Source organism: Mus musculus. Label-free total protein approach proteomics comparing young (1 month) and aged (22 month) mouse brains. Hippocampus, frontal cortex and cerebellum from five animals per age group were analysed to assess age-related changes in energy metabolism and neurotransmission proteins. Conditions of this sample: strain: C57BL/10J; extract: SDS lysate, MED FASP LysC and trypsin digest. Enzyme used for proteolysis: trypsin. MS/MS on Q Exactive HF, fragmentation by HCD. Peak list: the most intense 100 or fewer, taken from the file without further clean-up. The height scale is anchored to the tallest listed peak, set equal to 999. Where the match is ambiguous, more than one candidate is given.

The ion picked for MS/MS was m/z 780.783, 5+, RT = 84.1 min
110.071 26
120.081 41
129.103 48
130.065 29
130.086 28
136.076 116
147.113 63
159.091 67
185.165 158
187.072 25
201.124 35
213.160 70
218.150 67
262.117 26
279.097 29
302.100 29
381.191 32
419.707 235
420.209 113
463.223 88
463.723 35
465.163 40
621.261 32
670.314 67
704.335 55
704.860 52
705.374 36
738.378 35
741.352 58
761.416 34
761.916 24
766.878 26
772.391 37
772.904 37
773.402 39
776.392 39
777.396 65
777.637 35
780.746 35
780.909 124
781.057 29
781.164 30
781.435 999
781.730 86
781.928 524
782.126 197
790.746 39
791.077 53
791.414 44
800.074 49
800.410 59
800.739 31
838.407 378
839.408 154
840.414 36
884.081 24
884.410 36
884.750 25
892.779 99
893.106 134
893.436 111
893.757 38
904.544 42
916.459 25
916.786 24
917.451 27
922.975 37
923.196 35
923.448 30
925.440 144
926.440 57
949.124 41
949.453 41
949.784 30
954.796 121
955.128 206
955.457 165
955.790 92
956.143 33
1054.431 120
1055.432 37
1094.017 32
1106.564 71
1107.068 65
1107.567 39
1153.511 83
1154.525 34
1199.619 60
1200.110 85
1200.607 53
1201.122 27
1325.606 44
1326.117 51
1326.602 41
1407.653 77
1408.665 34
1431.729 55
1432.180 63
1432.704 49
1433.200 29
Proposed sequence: LVLIRHGESAW[Dioxidation]NLENRFSGWYDADLSPAGHEEAK
Estimated confidence: very low
Runners-up: n/a
Marked peaks:
110.071 → imm. H
120.081 → imm. F
129.103 → y1-H2O
130.086 → y1-NH3
136.076 → imm. Y
147.113 → y1
159.091 → imm. W
185.165 → a2
187.072 → int. GE
201.124 → y2-NH3
213.160 → b2
218.150 → y2
279.097 → int. YD
302.100 → int. DAD
419.707 → y8(2+)
420.209 → y8(2+) isotope
463.223 → y9(2+)
463.723 → y9(2+) isotope
465.163 → int. YDAD
621.261 → int. PAGHEE
670.314 → y6
704.860 → b12(2+)
741.352 → y7
761.416 → b13(2+)
761.916 → b13(2+) isotope
800.074 → b20(3+)
800.410 → b20(3+) isotope
800.739 → b20(3+) 2nd isotope
838.407 → y8
839.408 → y8 isotope
840.414 → y8 2nd isotope
892.779 → b22(3+)
893.106 → b22(3+) isotope
893.436 → b22(3+) 2nd isotope
916.459 → b23(3+)
916.786 → b23(3+) isotope
925.440 → y9
926.440 → y9 isotope
954.796 → b24(3+)
955.128 → b24(3+) isotope
955.457 → b24(3+) 2nd isotope
955.790 → b24(3+) 3rd isotope
1106.564 → b19(2+)
1107.068 → b19(2+) isotope
1107.567 → b19(2+) 2nd isotope
1199.619 → b20(2+)